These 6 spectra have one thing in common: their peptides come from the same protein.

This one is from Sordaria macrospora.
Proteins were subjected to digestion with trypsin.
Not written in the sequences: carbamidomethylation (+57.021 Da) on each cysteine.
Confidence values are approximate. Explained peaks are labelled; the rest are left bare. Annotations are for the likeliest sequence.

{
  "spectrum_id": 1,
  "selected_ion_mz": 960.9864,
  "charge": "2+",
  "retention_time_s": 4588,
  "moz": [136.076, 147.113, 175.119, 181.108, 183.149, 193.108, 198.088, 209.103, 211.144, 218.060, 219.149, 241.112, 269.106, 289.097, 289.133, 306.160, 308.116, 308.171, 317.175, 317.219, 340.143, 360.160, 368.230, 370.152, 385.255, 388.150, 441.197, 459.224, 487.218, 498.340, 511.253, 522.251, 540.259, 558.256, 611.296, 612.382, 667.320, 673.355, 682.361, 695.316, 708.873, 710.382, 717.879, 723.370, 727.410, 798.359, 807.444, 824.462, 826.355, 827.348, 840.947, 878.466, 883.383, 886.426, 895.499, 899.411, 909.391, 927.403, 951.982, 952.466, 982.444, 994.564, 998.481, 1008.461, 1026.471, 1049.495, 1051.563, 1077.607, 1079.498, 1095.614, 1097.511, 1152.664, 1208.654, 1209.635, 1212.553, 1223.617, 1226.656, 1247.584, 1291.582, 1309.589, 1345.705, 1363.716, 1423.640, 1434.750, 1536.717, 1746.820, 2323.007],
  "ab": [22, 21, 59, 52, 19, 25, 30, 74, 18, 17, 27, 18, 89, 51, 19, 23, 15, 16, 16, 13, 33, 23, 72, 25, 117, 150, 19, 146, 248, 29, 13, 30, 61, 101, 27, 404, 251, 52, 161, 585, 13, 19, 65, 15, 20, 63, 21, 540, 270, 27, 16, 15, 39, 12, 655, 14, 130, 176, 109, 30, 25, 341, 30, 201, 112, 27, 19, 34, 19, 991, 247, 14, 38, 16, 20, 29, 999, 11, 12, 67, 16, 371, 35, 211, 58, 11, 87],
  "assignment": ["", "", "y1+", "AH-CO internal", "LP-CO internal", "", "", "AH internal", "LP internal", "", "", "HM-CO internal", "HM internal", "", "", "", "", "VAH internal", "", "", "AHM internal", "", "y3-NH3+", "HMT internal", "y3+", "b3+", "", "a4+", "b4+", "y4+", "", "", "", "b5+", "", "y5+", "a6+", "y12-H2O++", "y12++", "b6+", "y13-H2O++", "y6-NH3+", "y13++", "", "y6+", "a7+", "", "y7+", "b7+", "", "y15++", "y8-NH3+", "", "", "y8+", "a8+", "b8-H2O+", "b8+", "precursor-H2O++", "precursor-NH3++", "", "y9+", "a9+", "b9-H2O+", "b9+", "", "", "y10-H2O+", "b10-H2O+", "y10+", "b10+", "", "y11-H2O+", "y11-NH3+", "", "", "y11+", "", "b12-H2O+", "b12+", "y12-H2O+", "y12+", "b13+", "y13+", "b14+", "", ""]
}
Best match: [Gln->pyro-Glu]-QEFVAHMTVAPDNLPLR
Estimated confidence: 99%
Next best: none close

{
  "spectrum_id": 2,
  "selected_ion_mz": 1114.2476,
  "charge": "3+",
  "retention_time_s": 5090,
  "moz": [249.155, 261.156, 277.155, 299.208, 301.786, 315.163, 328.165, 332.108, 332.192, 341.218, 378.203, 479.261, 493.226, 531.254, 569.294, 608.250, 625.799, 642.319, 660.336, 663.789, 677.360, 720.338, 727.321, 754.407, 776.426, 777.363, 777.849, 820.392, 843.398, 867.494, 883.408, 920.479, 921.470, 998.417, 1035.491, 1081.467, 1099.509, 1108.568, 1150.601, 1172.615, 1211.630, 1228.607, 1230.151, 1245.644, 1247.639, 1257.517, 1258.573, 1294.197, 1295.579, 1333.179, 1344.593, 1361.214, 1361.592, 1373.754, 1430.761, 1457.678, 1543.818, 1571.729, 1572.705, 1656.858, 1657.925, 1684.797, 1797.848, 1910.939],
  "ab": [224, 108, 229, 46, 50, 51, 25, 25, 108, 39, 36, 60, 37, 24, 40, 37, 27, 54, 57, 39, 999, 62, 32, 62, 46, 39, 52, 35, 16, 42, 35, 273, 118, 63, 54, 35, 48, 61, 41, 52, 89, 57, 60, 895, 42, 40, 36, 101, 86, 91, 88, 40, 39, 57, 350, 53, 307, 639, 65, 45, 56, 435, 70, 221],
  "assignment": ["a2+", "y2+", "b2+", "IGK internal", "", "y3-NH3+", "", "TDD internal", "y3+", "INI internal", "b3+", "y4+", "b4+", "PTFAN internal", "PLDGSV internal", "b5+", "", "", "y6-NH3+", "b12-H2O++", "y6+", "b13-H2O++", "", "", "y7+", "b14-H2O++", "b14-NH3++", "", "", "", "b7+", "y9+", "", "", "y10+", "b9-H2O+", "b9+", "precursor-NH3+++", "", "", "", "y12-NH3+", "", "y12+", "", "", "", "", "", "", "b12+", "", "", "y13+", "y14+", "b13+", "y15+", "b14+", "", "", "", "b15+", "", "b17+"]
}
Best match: YLTDDFKDTSASINILIGKPLDGSVPTFANK
Estimated confidence: 99%
Next best: none close

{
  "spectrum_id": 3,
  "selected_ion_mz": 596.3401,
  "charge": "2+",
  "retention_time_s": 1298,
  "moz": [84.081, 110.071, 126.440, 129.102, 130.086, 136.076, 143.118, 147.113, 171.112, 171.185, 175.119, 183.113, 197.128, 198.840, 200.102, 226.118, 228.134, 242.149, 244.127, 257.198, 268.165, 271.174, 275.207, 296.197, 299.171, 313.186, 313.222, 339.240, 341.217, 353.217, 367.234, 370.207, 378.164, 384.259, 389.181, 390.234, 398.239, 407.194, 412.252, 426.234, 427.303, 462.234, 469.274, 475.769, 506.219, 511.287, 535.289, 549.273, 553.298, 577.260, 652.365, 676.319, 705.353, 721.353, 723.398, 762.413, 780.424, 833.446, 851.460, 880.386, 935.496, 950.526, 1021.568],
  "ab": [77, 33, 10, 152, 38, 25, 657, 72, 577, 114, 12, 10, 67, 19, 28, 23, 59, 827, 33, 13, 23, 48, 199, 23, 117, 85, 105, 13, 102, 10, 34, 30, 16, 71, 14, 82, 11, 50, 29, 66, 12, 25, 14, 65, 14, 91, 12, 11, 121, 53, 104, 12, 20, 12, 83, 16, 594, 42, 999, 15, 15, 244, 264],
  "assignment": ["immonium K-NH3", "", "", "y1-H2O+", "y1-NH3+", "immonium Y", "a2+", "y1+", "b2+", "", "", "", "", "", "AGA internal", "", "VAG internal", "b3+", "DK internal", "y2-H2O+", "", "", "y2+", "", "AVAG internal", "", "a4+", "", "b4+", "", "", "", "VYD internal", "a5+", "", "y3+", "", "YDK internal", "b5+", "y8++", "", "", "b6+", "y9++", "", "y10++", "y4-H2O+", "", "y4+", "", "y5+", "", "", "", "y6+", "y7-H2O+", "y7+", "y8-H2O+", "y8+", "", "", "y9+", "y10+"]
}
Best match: GIAVAGAVYDKK
Estimated confidence: 99%
Next best: none close

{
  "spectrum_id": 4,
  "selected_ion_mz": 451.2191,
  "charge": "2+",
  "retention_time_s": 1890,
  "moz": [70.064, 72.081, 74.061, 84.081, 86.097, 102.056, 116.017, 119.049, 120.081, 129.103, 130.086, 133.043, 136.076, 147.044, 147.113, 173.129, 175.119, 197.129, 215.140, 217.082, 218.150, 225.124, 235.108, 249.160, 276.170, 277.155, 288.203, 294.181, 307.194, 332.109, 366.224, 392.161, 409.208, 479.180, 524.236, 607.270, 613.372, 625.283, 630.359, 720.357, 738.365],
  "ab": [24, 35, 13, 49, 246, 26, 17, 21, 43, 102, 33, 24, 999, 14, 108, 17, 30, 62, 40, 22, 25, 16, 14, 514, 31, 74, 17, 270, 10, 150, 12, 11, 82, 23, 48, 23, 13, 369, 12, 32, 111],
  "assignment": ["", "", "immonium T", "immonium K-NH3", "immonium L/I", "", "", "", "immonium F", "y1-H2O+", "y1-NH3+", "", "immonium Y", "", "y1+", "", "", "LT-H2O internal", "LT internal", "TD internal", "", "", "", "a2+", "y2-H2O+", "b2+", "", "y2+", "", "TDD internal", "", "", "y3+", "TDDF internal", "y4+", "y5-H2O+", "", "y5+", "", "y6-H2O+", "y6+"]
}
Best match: YLTDDFK
Estimated confidence: 99%
Next best: none close

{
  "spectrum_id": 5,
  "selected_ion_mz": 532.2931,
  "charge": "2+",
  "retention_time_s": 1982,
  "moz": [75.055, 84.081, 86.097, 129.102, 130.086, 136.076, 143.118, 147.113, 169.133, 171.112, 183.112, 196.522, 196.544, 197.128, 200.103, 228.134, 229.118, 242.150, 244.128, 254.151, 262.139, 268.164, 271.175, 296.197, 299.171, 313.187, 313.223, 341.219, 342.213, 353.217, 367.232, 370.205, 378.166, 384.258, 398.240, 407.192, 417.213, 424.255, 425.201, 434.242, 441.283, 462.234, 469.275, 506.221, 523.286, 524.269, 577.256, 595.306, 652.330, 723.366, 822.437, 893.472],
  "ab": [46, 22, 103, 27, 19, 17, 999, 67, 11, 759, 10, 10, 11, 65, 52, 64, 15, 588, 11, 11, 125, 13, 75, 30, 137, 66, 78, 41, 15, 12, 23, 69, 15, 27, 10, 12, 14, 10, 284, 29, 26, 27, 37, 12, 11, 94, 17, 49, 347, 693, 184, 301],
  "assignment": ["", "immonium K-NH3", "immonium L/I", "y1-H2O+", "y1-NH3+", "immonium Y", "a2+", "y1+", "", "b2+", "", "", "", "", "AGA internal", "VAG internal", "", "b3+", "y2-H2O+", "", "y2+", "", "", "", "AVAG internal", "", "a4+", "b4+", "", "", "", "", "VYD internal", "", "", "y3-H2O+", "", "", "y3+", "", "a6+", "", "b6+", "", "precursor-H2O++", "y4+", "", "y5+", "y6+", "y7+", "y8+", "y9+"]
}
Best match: GIAVAGAVYDK
Estimated confidence: 99%
Next best: none close

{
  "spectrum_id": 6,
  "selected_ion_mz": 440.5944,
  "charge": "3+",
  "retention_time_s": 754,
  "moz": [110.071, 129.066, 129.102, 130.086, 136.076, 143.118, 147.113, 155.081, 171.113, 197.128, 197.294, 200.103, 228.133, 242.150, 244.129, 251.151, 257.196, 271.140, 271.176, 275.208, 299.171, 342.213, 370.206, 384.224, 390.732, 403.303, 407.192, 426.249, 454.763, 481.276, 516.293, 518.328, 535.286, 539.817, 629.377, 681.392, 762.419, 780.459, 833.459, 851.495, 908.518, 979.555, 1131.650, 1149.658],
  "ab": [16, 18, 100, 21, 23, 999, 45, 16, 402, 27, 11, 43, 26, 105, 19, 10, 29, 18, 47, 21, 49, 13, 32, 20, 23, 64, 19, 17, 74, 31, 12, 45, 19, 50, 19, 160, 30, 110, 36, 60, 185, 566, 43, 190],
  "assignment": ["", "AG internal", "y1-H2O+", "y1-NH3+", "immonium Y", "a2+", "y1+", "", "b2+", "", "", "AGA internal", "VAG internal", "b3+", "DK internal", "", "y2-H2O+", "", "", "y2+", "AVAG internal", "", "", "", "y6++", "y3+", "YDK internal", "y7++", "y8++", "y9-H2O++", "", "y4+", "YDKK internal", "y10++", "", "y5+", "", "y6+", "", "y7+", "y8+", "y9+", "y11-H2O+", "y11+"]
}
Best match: GIAVAGAVYDKKK
Estimated confidence: 99%
Next best: none close

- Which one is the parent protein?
  NTF2-like domain-containing protein (SMACR_05855, A0A8S8ZIM7).

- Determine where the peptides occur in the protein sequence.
  YLTDDFK (202-208), YLTDDFKDTSASINILIGKPLDGSVPTFANK (202-232), QEFVAHMTVAPDNLPLR (233-249), GIAVAGAVYDK (277-287), GIAVAGAVYDKK (277-288), GIAVAGAVYDKKK (277-289).

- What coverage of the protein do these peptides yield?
  They account for 61 of the protein's 323 residues (19%).